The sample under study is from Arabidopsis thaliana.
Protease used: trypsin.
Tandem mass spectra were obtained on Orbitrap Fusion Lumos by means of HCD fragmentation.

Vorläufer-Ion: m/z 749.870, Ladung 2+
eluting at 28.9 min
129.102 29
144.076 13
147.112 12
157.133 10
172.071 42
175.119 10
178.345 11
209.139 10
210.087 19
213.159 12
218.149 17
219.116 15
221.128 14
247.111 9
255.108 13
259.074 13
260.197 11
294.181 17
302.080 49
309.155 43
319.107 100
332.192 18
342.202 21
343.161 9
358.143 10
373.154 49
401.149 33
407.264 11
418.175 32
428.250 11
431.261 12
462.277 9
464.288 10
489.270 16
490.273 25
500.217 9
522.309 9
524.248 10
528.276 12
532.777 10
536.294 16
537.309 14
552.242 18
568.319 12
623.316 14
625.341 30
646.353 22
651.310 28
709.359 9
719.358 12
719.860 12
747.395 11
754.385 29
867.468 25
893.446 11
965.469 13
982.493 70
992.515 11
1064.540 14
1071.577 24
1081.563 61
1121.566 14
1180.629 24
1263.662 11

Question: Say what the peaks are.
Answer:
218.149: y2
332.192: y3
431.261: y4
568.319: y5
625.341: y6
754.385: y7
867.468: y8
982.493: y9
1081.563: y10
1180.629: y11
172.071: b1
319.107: b2
418.175: b3
965.469: y9-NH3
1064.540: y10-NH3
1263.662: y12-CH4SO
255.108: b2-CH4SO
302.080: b2-NH3
401.149: b3-NH3
500.217: b4-NH3
144.076: a1
219.116: int M(ox)V-CO
247.111: int M(ox)V

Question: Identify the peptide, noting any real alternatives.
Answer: (carb)-QM(ox)VVDIEGHVNKA (good)